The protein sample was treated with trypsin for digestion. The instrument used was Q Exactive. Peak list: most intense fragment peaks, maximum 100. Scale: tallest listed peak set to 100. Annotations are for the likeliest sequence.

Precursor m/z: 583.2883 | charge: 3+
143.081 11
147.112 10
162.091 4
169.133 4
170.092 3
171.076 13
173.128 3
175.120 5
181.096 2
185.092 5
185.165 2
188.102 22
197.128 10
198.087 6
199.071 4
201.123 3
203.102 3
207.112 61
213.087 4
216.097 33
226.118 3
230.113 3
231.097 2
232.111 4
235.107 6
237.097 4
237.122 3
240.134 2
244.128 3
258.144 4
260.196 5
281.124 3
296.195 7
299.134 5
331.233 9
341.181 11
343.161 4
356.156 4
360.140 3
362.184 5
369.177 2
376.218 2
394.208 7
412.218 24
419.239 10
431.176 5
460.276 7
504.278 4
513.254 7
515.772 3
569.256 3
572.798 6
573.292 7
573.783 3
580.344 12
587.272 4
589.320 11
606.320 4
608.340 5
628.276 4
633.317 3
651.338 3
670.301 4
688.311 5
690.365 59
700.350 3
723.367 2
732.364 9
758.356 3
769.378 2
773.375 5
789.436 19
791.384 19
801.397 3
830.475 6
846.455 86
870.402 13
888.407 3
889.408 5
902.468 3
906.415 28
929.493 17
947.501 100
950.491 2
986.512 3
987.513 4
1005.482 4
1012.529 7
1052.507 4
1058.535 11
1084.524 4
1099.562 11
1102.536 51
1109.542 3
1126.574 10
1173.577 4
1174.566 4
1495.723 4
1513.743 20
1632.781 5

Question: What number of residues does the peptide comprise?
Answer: 16 residues.

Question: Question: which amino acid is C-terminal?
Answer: K = lysine.

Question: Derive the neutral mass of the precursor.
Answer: Result 1746.843 Da; calc: (m/z − 1.00728) × 3.

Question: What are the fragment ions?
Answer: a_2 at 207.112, y_10 at 1102.536, y_8 at 906.415, internal PDKA at 412.218, y_14 at 1513.743, y_7 at 791.384, internal PDK at 341.181, y_1 at 147.112, b_2 at 235.107, y_7-H2O at 773.375, internal PDKAPV at 608.340, y_11 at 1173.577, y_2-NH3 at 258.144, y_10-H2O at 1084.524, y_14-H2O at 1495.723, y_4 at 504.278, y_9 at 1005.482, y_12++ at 651.338, y_4-NH3++ at 244.128, y_5 at 633.317, y_8-H2O at 888.407, y_3 at 376.218, internal PVN[+0.9840]G at 369.177

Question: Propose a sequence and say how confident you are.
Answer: SFPDKAPVN[+0.9840]GTEQTQK
How sure: almost certain, 99%
Other contenders: none found

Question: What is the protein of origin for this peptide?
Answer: Tight junction protein 1 (TJP1, Q07157), residues 1503 to 1518.